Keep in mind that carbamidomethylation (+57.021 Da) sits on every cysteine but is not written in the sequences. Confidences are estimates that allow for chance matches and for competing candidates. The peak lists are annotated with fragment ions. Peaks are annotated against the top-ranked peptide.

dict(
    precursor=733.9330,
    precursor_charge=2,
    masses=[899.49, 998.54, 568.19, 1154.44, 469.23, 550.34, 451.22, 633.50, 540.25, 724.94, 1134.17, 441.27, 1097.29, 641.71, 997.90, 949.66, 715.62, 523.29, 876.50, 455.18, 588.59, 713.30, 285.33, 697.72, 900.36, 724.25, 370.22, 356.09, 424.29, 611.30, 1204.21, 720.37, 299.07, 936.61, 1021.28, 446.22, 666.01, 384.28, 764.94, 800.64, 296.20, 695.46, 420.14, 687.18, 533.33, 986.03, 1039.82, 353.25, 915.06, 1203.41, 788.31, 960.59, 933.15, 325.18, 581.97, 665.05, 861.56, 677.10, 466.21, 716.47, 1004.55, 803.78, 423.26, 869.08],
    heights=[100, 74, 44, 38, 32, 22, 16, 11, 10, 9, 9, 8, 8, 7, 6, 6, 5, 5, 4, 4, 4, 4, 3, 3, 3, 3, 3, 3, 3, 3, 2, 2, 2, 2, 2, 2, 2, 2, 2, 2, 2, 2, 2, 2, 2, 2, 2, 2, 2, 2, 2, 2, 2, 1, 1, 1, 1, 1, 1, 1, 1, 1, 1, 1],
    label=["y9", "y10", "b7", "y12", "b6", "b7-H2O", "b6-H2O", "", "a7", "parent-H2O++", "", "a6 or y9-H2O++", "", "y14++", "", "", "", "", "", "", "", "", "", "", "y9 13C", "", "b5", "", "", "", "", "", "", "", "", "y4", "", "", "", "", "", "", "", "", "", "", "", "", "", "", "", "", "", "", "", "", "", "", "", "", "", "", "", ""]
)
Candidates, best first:
1) ALGAGVVPVSAVLADK: 0.99
Modifications: none; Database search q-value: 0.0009; Precursor neutral mass: 1465.851 Da; Residues the ladder does not order: A1-L2, G3-A4, P8-V12, L13-K16

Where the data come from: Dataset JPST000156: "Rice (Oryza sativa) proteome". Material from Oryza sativa was analysed. Recorded for this sample: material: undifferentiated cultured cells; extract: tryptic digest; fraction: SCX fraction 2. Cleaved with trypsin. Data acquired on LTQ Orbitrap. Fragment masses are of low resolution, good to about 0.5 m/z.